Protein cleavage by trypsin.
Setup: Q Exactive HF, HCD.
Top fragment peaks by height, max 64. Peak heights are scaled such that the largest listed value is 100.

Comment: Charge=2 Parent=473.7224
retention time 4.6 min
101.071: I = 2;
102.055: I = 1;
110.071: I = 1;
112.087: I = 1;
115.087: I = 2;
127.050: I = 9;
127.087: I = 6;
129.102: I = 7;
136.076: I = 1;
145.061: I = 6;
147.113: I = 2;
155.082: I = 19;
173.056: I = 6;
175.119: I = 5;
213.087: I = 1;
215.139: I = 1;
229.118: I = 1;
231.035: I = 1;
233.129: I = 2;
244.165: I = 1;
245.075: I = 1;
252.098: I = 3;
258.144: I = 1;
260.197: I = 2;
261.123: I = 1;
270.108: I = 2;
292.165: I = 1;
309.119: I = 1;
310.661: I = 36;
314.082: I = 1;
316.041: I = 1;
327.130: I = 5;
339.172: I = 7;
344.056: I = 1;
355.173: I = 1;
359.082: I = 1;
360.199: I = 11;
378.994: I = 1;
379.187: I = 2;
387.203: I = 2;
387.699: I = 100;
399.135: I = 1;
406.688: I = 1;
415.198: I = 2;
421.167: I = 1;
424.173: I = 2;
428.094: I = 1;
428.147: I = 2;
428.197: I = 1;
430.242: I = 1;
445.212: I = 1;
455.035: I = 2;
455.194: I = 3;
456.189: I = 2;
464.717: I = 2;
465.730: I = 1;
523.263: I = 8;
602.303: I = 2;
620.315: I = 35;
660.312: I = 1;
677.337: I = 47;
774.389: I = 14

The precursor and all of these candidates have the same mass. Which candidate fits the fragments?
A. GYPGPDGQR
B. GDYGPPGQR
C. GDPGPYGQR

C; GDPGPYGQR.

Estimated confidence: 99%
Fragment assignments:
Q immonium 101.071
R-NH3 immonium 112.087
int. PG-CO 127.087
Y immonium 136.076
a2 145.061
int. PG 155.082
b2 173.056
y1 175.119
int. DP 213.087
int. PY-CO 233.129
b3-H2O 252.098
int. PY 261.123
b3 270.108
b4-H2O 309.119
y5^2 310.661
b4 327.130
y6^2 339.172
y3 360.199
y7-NH3^2 379.187
y7^2 387.699
int. PGPY 415.198
y8^2 445.212
p-H2O^2 464.717
y4 523.263
y5 620.315
y6-NH3 660.312
y6 677.337
y7 774.389